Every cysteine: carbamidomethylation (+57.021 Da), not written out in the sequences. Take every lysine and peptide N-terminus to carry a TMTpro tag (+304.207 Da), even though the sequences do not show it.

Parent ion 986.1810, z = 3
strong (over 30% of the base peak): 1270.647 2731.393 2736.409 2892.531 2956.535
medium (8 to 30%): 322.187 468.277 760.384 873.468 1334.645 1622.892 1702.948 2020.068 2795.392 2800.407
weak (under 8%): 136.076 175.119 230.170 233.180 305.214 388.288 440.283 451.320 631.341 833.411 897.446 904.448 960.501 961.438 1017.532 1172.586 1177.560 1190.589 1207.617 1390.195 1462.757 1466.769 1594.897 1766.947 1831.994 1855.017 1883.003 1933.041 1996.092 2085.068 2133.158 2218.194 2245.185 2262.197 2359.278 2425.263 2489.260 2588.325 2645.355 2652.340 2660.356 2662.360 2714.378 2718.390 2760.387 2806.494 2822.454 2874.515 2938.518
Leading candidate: YYEISTEKPYLSYLM[Oxidation]EFR, near certain, 99%
Calculated monoisotopic mass: 2955.5225 Da
Intensity explained: 43%
Bond coverage: 12 of 17
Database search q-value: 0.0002
Order not shown by the fragments: T6-E7, P9-Y10, S12-L14, M15-E16
Peak identities: 136.08 (immonium Y); 175.12 (y1); 305.21 (intact tag); 322.19 (y2); 440.28 (a1); 468.28 (b1); 631.34 (b2); 760.38 (b3); 873.47 (b4); 897.45 (y7-CH4SO); 960.50 (b5); 961.44 (y7); 1172.59 (b7-H2O); 1190.59 (b7); 1270.65 (y10-CH4SO); 1334.65 (y10); 1594.90 (a8); 1622.89 (b8); 1702.95 (y11-CH4SO); 1766.95 (y11); 1831.99 (y12-CH4SO); 1855.02 (a10); 1883.00 (b10); 1933.04 (y13-CH4SO); 1996.09 (b11); 2020.07 (y14-CH4SO); 2133.16 (y15-CH4SO); 2262.20 (y16-CH4SO); 2359.28 (b14); 2425.26 (y17-CH4SO); 2489.26 (y17); 2956.54 (p)

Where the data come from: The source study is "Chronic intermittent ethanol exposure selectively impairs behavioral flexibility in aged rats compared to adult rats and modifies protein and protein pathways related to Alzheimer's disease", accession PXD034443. Organism of origin: Rattus norvegicus. Conditions of this sample: material: hippocampus; time: young adult (8 weeks old at start); tmt mix: ethanol gavage and water gavage rats; fraction: 8. Proteolysis: trypsin. The data come from Q Exactive HF.